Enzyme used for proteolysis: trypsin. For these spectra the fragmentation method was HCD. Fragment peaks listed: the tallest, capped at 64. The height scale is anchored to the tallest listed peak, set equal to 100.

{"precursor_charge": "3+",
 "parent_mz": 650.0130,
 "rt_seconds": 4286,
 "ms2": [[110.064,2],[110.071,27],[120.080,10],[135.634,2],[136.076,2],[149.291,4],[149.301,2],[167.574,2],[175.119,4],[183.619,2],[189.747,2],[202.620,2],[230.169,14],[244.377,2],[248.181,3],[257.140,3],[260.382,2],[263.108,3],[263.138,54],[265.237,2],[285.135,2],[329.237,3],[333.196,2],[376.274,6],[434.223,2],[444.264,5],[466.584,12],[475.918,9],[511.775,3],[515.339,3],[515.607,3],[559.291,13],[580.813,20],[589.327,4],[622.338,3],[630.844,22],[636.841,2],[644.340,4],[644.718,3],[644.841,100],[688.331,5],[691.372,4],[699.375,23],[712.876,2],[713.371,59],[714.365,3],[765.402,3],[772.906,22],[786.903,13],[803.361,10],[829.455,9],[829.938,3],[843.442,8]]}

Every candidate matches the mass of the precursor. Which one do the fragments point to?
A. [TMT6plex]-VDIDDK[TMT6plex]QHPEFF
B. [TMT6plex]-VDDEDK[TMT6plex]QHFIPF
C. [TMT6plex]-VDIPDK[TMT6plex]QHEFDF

B - [TMT6plex]-VDDEDK[TMT6plex]QHFIPF. Matched b and y ions stand at 2 for A, 12 for B and 2 for C.

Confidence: 99%
Fragment ions:
- immonium H, 110.07
- immonium F, 120.08
- tag ion, 230.17
- HF-CO internal, 257.14
- y2, 263.14
- HF internal, 285.14
- b1, 329.24
- b2, 444.26
- b3, 559.29
- b6²⁺, 580.81
- y8-NH3²⁺, 622.34
- y8²⁺, 630.84
- precursor-NH3³⁺, 644.34
- b7²⁺, 644.84
- b4, 688.33
- b8²⁺, 713.37
- b9²⁺, 786.90
- b5, 803.36
- b10²⁺, 843.44